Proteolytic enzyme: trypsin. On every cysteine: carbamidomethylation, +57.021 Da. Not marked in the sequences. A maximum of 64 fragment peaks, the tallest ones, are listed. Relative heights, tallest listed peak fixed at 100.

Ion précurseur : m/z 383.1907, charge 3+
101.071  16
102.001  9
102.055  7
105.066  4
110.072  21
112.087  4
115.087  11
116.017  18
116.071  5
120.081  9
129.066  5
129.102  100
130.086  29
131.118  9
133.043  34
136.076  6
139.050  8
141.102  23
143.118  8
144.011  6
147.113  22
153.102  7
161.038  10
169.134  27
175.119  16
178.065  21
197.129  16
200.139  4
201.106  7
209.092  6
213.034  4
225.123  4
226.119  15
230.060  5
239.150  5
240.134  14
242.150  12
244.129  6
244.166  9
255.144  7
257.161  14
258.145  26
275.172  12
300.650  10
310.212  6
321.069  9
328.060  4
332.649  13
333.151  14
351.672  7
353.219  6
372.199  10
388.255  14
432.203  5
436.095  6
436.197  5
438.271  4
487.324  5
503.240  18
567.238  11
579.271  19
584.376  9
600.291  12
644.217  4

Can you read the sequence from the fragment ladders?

The neutral mass is 1146.550 Da for the 3+ precursor at m/z 383.1907.

Reading the y ions from the C-terminus, with water plus a proton (19.018) as the start:
y1 147.113: +128.095 = K
y2 275.172: +128.059 = Q
y3 388.255: +113.083 = L/I
y4 487.324: +99.069 = V
y5 584.376: +97.052 = P
From the last y ion to the intact peptide (MH+): 563.18 = a stretch that the mass alone does not identify

b ions in order from the N-terminus, measured from a proton (1.007):
b2 321.069: +320.062 = possibly C(+57.02) + C(+57.02)
b3 436.095: +115.026 = D

Across the two ladders, b 436.095 to the complement of y 584.376: 128.09 = K

Together the steps give [320.062]DKPVLQK, with each open stretch written as its mass. Any L could be I.

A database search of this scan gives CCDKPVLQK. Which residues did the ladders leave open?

Gap 320.062 -> C(+57.02)C(+57.02) (320.061)
The whole peptide comes to 1146.553 Da, against 1146.550 measured.

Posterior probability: 0.99
Ion assignments: 147.113 = y(1); 275.172 = y(2); 388.255 = y(3); 487.324 = y(4); 244.166 = y(4)²⁺; 584.376 = y(5); 321.069 = b(2); 436.095 = b(3); 129.102 = y(1)-H2O; 130.086 = y(1)-NH3; 257.161 = y(2)-H2O; 258.145 = y(2)-NH3; 644.217 = b(5)-NH3; 133.043 = a(1); 310.212 = int. PVL; 438.271 = int. PVLQ; 101.071 = immonium Q